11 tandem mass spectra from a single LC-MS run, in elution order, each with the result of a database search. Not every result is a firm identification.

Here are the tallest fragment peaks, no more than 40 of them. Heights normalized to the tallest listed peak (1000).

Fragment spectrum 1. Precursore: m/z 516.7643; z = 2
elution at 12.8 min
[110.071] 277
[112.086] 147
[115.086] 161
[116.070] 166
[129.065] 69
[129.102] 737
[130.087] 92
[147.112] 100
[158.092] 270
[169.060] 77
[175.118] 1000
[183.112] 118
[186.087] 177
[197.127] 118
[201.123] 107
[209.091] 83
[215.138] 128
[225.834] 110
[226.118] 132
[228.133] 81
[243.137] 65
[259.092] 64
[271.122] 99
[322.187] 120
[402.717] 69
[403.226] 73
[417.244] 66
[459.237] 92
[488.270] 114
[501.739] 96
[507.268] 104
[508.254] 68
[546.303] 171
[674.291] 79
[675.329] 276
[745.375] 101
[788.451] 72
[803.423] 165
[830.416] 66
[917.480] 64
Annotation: 175.118 (y1); 745.375 (y6); 674.291 (b5); 158.092 (y1-17); 271.122 (b2-17); 508.254 (p-17(2+)); 112.086 (R-17 immonium)
Possible identities:
- MREEQLAR: 70%
Measured neutral mass: 1031.514 Da

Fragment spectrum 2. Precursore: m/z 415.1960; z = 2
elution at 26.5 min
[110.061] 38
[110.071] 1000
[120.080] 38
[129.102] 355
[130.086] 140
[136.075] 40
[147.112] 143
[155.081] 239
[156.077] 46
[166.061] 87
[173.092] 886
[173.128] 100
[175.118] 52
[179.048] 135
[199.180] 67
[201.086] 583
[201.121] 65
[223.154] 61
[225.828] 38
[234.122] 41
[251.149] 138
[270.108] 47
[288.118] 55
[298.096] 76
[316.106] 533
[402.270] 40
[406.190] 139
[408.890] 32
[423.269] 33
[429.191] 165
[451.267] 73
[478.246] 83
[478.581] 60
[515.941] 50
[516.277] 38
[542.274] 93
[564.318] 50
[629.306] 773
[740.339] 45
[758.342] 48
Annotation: nothing assigned
Possible identities: unidentified
Measured neutral mass: 828.377 Da

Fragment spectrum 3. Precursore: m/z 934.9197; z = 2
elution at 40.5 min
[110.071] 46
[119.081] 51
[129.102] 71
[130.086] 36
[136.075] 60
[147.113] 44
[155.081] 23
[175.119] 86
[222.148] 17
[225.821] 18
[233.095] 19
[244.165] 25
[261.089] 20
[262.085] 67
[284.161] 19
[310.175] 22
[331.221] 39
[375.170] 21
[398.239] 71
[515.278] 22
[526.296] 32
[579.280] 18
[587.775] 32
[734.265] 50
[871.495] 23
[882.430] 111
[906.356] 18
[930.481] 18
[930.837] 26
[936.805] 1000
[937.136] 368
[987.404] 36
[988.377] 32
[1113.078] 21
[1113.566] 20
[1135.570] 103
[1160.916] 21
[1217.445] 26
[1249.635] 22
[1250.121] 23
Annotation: nothing assigned
Possible identities: unknown
Measured neutral mass: 1867.825 Da

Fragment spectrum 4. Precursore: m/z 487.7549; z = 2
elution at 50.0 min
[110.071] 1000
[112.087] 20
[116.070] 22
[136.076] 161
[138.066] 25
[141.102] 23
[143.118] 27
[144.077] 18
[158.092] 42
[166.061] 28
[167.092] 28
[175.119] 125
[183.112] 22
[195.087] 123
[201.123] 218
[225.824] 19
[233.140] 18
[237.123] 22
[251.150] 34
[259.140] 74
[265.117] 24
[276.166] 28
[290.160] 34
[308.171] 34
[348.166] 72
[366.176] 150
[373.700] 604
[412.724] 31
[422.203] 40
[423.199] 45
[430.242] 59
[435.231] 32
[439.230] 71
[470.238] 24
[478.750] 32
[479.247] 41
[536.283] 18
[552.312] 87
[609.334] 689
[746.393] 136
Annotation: 175.119 (y1); 423.199 (y3); 536.283 (y4); 201.123 (b2); 439.230 (b4); 552.312 (b5); 158.092 (y1-17); 183.112 (b2-18); 478.750 (p-18(2+)); 479.247 (p-17(2+)); 110.071 (H immonium); 112.087 (R-17 immonium)
Possible identities:
- VTHTLTM(ox)R: 40%
Measured neutral mass: 973.495 Da

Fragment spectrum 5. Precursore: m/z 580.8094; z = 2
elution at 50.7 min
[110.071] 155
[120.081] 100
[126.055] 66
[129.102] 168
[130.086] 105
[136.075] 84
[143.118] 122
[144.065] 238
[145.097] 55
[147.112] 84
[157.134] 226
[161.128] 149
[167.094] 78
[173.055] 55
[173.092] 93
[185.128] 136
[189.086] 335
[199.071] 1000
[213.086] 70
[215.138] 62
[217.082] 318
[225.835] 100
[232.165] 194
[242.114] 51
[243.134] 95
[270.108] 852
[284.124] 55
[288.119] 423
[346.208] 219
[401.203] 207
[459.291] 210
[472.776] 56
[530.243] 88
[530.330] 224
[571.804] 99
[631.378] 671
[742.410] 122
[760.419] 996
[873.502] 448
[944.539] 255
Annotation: 147.112 (y1); 631.378 (y5); 760.419 (y6); 873.502 (y7); 288.119 (b3); 401.203 (b4); 530.243 (b5); 129.102 (y1-18); 130.086 (y1-17); 742.410 (y6-18); 270.108 (b3-18); 571.804 (p-18(2+)); 215.138 (internal-TI); 243.134 (internal-IE)
Possible identities:
- GETIEKELNK: 75%
Measured neutral mass: 1159.604 Da

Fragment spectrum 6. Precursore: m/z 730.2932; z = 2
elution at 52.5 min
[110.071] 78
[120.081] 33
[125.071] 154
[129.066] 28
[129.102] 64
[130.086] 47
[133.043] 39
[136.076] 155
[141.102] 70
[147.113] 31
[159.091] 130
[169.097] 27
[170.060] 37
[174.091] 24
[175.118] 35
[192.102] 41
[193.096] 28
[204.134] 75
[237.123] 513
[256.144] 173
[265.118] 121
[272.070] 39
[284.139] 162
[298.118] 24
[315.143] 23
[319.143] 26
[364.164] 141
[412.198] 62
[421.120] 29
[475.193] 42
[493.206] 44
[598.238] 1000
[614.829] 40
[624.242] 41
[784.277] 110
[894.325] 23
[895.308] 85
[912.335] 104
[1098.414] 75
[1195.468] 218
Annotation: nothing assigned
Possible identities: unknown
Measured neutral mass: 1458.572 Da

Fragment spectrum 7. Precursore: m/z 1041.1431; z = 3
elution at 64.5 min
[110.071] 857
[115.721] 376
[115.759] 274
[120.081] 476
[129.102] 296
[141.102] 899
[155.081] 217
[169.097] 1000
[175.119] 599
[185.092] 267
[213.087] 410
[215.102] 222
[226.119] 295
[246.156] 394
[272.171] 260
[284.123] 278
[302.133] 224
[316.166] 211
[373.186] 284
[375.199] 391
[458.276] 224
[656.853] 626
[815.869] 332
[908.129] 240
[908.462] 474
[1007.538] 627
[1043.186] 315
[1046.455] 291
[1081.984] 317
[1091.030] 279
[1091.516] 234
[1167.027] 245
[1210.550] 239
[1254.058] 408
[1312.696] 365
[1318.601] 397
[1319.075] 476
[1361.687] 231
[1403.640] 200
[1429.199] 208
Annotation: nothing assigned
Possible identities: unknown
Measured neutral mass: 3120.407 Da

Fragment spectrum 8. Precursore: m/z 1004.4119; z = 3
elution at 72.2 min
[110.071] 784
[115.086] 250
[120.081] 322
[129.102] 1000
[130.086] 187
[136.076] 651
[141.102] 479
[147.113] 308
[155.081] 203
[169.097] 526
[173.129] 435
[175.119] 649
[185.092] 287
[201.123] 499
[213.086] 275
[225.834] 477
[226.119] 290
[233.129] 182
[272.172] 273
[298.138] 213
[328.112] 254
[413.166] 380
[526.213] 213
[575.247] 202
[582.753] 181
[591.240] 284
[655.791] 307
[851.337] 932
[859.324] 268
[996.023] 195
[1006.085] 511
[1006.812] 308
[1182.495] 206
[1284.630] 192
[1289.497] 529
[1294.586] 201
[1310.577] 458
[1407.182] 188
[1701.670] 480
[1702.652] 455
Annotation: 147.113 (y1); 1289.497 (y11); 1701.670 (y15); 851.337 (y15(2+)); 575.247 (b5); 1182.495 (b10); 1310.577 (b11); 655.791 (b11(2+)); 129.102 (y1-18); 130.086 (y1-17); 526.213 (b9-18(2+)); 582.753 (b10-18(2+)); 298.138 (internal-PAE); 328.112 (internal-DPD); 413.166 (internal-PAED); 120.081 (F immonium); 136.076 (Y immonium)
Possible identities:
- MEKGEPYM(ox)SIQPAEDPDDYDDGFSMK: 55%
Measured neutral mass: 3010.214 Da

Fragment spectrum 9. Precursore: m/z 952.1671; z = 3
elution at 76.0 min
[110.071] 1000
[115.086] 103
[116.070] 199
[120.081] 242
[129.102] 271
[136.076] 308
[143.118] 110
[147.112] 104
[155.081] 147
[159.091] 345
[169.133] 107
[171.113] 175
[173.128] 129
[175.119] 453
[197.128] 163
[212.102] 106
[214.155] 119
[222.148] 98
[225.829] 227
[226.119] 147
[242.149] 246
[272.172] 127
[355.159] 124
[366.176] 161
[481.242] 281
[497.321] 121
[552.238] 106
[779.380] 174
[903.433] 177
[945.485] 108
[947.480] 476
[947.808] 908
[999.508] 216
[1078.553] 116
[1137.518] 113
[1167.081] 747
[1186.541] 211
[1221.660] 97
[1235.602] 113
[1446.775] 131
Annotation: nothing assigned
Possible identities: none found
Measured neutral mass: 2853.479 Da

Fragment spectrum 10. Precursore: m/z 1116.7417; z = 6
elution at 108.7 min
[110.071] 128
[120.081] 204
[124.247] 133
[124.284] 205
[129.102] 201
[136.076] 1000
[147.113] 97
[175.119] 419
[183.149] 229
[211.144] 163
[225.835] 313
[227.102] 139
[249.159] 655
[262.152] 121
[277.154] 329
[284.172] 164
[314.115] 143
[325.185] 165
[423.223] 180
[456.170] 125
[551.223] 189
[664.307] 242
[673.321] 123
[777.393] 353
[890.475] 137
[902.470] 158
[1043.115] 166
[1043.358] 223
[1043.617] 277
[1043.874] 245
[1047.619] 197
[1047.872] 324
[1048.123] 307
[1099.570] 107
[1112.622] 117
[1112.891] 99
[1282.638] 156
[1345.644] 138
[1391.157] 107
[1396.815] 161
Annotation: nothing assigned
Possible identities: unknown
Measured neutral mass: 6694.407 Da

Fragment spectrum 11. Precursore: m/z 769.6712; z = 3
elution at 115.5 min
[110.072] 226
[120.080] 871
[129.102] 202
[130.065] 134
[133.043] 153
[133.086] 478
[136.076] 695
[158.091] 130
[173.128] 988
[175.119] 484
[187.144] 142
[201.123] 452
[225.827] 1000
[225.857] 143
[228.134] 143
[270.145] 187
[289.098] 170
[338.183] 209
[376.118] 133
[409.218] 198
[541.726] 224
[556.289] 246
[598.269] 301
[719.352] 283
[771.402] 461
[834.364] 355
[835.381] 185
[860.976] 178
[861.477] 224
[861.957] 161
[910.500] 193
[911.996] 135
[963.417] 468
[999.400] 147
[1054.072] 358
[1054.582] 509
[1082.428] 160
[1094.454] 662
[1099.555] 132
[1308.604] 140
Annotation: nothing assigned
Possible identities: not identified
Measured neutral mass: 2305.992 Da

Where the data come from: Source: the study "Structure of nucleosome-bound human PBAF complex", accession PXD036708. The specimen is from Homo sapiens. The sample: strain: Expi293F; material: purified recombinant PBAF complex bound to acetylated nucleosome; treatment: DSS cross-linking with ADP-BeF3. Digestion was done with trypsin. Spectra from Q Exactive, fragmentation method HCD.